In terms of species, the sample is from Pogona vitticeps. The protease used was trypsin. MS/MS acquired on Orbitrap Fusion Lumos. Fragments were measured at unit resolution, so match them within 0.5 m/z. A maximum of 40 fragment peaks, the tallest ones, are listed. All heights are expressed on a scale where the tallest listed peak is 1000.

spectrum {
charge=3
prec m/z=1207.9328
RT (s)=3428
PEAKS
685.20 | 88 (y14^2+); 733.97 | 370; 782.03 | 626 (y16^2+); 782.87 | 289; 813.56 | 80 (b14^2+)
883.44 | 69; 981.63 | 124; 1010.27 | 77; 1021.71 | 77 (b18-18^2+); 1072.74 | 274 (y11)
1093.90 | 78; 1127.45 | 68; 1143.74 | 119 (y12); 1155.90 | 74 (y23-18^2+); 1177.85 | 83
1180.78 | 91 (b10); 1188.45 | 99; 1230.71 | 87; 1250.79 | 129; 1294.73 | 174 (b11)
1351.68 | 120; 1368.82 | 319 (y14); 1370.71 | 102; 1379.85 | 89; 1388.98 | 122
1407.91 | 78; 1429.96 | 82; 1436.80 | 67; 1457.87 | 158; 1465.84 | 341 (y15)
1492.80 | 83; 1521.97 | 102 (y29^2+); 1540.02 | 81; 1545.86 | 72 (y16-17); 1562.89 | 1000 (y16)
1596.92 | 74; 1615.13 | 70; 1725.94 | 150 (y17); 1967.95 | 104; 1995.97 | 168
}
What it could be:
#1 TDTVYRSPIM(+15.99)NPYAASLYPPPQAPAANYPAAAAR - fairly confident, 90%
Formula: C163H245N43O49S
Precursor error: +1.2 ppm
Backbone bonds with an ion: 10 of 33
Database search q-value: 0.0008
From protein: Fibulin-5 (FBLN5, A0A6J0UIF8)
Protein's organism: Pogona vitticeps
Neutral mass: 3620.777 Da